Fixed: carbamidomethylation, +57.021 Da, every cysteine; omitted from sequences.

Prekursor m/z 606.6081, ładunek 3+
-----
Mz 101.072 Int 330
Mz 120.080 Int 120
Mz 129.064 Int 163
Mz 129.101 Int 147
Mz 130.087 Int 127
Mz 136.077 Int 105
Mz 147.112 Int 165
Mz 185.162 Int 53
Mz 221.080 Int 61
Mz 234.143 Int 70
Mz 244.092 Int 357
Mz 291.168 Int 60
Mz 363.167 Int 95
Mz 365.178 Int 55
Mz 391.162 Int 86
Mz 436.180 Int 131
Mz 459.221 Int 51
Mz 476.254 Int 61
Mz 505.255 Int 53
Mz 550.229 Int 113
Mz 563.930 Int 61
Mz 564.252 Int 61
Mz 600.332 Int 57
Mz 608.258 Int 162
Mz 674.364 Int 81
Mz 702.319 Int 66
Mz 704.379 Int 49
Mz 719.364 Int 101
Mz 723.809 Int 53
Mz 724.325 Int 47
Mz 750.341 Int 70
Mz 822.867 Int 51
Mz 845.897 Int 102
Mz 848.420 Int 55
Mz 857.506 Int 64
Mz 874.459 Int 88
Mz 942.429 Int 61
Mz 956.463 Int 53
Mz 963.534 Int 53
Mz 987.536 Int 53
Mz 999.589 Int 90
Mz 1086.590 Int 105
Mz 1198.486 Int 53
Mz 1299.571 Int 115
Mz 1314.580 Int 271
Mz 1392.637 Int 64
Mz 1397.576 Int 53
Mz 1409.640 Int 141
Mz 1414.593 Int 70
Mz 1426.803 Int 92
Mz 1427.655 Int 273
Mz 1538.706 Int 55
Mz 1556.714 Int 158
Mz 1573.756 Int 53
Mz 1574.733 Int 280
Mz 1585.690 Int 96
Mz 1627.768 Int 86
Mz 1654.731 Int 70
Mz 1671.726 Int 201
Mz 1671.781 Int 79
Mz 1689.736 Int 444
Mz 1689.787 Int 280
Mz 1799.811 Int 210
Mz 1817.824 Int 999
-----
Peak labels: 147.112 (y1), 234.143 (y2), 291.168 (y3), 719.364 (y8), 848.420 (y9), 608.258 (y12++), 1314.580 (y13), 1427.655 (y14), 1574.733 (y15), 1689.787 (y16), 129.064 (b2), 244.092 (b3), 391.162 (b4), 1414.593 (b14), 1671.726 (b17), 129.101 (y1-H2O), 130.087 (y1-NH3), 1198.486 (y12-NH3), 1409.640 (y14-H2O), 1556.714 (y15-H2O), 1671.781 (y16-H2O), 1397.576 (b14-NH3), 101.072 (a2), 363.167 (a4), 1817.824 (precursor), 120.080 (immonium F)
Best candidate: GADFLVTEVENGGSLGSK + a calcium ion in place of two protons (+37.947 Da) (site open) 90%

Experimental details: The study covers Pan troglodytes and Pongo pygmaeus. Recorded for this sample: material: sperm cells. For digestion, trypsin was used. Acquired on Orbitrap Fusion.